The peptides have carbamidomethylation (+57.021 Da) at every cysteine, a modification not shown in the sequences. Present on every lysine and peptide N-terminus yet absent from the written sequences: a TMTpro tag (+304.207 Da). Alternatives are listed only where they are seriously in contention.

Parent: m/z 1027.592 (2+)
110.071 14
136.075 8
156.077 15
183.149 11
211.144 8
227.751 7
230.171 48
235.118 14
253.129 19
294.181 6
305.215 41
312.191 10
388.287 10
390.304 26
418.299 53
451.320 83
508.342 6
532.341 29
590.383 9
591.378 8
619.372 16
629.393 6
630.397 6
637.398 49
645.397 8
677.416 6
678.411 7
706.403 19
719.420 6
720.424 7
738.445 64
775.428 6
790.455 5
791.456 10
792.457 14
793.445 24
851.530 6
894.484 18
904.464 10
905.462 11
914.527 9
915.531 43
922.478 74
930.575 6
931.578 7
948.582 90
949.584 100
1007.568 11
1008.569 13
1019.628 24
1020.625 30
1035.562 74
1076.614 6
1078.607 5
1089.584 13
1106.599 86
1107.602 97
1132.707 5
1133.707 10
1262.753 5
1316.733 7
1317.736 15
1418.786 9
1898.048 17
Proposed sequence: LNSSSELAPITWK
Conf.: 0.99
Also possible: none
Modified residues: only the fixed ones
Molecular formula: C81[13C]14H154N18[15N]4O27
Calculated monoisotopic mass: 2053.1705 Da
Explained intensity: 74%
Protein: Glycine dehydrogenase (decarboxylating), mitochondrial (GLDC, P23378)
Position in protein: 562-574
Neutral mass: 2053.169 Da
Residues the ladder does not order: S5-E6
Explained peaks:
* 183.149 = internal-PI-CO
* 211.144 = internal-PI
* 294.181 = internal-PIT-H2O
* 305.215 = intact tag
* 312.191 = internal-PIT
* 390.304 = a1
* 418.299 = b1
* 451.320 = y1
* 532.341 = b2
* 591.378 = a3
* 619.372 = b3
* 637.398 = y2
* 678.411 = a4
* 706.403 = b4
* 738.445 = y3
* 775.428 = b5-H2O
* 851.530 = y4
* 894.484 = a6
* 904.464 = b6-H2O
* 922.478 = b6
* 930.575 = y5-H2O
* 948.582 = y5
* 949.584 = y5 M+1
* 1007.568 = a7
* 1008.569 = a7 M+1
* 1019.628 = y6
* 1020.625 = y6 M+1
* 1035.562 = b7
* 1078.607 = a8
* 1106.599 = b8
* 1107.602 = b8 M+1
* 1132.707 = y7
* 1316.733 = b10
* 1418.786 = y10-NH3

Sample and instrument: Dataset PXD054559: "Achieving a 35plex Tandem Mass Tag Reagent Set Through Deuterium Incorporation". The sample was sourced from Homo sapiens. Experimental condition: material: cells. Protein cleavage by trypsin. These are HCD spectra.